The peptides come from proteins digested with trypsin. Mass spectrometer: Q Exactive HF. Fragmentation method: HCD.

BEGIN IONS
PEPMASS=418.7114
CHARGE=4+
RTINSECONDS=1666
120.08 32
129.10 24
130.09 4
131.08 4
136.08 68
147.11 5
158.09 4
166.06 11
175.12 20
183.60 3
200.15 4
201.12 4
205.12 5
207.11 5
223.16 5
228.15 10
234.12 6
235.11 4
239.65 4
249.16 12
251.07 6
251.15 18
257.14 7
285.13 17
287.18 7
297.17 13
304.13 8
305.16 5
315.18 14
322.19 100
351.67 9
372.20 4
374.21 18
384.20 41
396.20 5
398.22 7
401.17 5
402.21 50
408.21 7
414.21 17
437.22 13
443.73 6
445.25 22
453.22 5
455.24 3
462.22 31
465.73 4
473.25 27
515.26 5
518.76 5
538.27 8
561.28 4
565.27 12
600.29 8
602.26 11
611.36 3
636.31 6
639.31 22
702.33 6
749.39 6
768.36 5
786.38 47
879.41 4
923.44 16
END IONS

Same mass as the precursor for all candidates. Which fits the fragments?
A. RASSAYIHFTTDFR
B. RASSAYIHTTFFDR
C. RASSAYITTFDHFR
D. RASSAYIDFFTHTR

The peptide is RASSAYIHFTTDFR (A).

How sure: 0.99
Fragment assignments: imm(F) at 120.08 | imm(Y) at 136.08 | b3++ at 158.09 | y1 at 175.12 | a2 at 200.15 | internal-AY-CO at 207.11 | internal-IH-CO at 223.16 | b2 at 228.15 | internal-AY at 235.11 | internal-IH at 251.15 | internal-HF-CO at 257.14 | internal-HF at 285.13 | a3 at 287.18 | b3-H2O at 297.17 | y2-NH3 at 305.16 | b3 at 315.18 | y2 at 322.19 | a4 at 374.21 | b4-H2O at 384.20 | internal-IHF at 398.22 | b4 at 402.21 | precursor-H2O++++ at 414.21 | y3 at 437.22 | b8++ at 443.73 | a5 at 445.25 | y11+++ at 453.22 | b5-H2O at 455.24 | y7++ at 462.22 | b5 at 473.25 | y8++ at 518.76 | y4 at 538.27 | internal-YIHF at 561.28 | y9++ at 600.29 | b6 at 636.31 | y5 at 639.31 | b7 at 749.39 | y6-H2O at 768.36 | y6 at 786.38 | y7 at 923.44